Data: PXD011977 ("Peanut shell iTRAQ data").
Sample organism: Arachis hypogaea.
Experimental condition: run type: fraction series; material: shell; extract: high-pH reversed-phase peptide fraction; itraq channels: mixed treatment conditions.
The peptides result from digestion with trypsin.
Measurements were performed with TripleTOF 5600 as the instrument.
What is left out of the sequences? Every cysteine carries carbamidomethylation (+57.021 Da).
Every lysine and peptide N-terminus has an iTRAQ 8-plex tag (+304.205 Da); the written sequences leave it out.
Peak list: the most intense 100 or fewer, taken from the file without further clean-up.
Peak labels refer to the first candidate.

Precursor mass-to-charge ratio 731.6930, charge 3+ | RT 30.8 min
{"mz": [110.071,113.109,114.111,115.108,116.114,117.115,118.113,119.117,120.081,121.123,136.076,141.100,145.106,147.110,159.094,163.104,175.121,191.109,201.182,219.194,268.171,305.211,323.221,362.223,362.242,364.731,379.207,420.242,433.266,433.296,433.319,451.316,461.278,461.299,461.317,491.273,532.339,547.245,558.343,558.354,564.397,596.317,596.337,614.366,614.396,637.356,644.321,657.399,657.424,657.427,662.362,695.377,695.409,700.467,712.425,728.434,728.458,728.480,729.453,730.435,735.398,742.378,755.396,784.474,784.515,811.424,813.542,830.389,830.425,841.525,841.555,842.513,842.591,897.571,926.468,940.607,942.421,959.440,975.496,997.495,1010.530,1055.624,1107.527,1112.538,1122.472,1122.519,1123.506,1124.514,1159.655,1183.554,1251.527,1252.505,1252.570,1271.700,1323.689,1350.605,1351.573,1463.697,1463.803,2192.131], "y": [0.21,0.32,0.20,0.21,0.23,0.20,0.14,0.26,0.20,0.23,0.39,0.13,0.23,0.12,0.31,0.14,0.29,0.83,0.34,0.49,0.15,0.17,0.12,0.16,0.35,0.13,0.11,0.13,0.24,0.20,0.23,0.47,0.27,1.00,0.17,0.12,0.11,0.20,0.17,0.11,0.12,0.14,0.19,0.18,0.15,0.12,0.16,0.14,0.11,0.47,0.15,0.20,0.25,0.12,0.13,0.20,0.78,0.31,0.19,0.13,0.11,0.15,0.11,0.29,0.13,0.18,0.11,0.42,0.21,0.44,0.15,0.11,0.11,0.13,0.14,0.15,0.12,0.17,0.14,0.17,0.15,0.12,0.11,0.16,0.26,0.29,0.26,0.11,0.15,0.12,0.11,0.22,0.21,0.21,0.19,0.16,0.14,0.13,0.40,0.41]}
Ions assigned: 175.121 (y1), 637.356 (y5), 811.424 (y7), 926.468 (y8), 997.495 (y9), 1112.538 (y10), 1183.554 (y11), 433.266 (b1), 596.337 (b2), 695.409 (b3), 1010.530 (b5), 136.076 (immonium Y), 159.094 (immonium W), 305.211 (tag ion), 113.109 (reporter ion), 114.111 (reporter ion), 115.108 (reporter ion), 116.114 (reporter ion), 117.115 (reporter ion), 118.113 (reporter ion), 119.117 (reporter ion), 121.123 (reporter ion)
Call: QYVWEADADSSSYVIR
Conf.: 90%
Modifications: only the fixed ones; Molecular formula: C91[13C]7H145N24[15N]O32; Calculated monoisotopic mass: 2192.0693 Da; Bond coverage: 10 of 15; Precursor neutral mass: 2192.057 Da; Order not shown by the fragments: W4-E5, S12-I15